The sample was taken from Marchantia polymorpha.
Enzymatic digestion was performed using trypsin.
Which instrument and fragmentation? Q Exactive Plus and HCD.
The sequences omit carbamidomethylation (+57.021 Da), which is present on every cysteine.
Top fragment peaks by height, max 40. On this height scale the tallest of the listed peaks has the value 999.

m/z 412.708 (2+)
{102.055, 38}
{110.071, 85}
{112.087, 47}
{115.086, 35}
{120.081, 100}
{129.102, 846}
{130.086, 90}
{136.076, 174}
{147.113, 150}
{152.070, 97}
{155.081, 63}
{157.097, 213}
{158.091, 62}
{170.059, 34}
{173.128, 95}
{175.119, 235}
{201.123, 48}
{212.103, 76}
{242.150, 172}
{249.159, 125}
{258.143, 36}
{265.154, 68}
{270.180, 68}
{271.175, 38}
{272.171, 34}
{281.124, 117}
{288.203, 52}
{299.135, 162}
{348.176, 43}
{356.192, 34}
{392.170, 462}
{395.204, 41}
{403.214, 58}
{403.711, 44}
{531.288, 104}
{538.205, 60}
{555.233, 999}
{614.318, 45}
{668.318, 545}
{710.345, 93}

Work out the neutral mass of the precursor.
Neutral mass = 2 × (m/z − 1.00728) = 823.401 Da.

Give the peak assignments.
y1	175.119
y3	392.170
y4	555.233
y5	668.318
b2	157.097
b3	270.180
y1-NH3	158.091
y4-NH3	538.205
a2	129.102
Imm-R-NH3	112.087
Imm-Y	136.076

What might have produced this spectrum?
GVIYGCR [98%]

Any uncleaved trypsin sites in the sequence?
No missed cleavages.

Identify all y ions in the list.
y1, y3, y4 and y5.

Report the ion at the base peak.
At m/z 555.233 the ion is y4, which denotes the last 4 residues (YGCR), charge 1+.